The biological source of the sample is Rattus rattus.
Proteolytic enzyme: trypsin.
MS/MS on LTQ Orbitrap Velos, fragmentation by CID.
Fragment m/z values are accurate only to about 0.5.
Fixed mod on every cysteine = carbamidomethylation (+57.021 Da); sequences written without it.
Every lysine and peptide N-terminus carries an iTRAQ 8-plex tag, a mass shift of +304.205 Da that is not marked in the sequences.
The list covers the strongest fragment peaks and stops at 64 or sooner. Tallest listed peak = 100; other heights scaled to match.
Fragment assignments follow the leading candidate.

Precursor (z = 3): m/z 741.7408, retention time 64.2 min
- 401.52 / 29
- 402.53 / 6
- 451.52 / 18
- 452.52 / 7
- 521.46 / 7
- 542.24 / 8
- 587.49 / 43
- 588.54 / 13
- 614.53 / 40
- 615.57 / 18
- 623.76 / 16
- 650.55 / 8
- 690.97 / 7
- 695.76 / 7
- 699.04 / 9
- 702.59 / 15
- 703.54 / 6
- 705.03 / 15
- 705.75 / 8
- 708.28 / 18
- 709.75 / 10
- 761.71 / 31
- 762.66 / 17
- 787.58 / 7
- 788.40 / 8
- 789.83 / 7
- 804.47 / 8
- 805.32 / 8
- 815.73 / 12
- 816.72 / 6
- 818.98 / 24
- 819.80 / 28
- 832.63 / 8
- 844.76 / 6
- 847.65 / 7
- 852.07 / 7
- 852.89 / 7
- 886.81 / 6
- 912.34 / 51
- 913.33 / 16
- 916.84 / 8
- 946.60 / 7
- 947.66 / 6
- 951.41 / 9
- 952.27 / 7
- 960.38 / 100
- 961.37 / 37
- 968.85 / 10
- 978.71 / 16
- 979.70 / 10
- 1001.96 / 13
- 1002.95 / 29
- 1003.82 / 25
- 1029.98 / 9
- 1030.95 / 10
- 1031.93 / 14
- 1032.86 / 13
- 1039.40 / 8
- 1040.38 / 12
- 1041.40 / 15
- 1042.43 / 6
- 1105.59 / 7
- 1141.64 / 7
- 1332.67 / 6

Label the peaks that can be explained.
401.52 [y3]; 402.53 [y3 isotope]; 521.46 [b2]; 542.24 [b4 2+]; 587.49 [y5]; 588.54 [y5 isotope]; 623.76 [b5 2+]; 650.55 [b3]; 702.59 [y6]; 703.54 [y6 isotope]; 705.03 [b6 2+]; 761.71 [b7 2+]; 787.58 [y10 2+]; 815.73 [y7]; 816.72 [y7 isotope]; 818.98 [b8 2+]; 852.07 [y11 2+]; 912.34 [b10 2+]; 916.84 [y12 2+]; 968.85 [b11 2+]; 978.71 [y8]; 979.70 [y8 isotope]; 1141.64 [y9]

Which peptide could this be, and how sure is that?
1. SEEKYYIDADLLR	99%

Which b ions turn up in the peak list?
b2, b3, b4, b5, b6, b7, b8, b10 and b11.

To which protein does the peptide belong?
Nuclear pore complex protein Nup54 (Nup54, P70582, Rattus norvegicus), residues 452 to 464.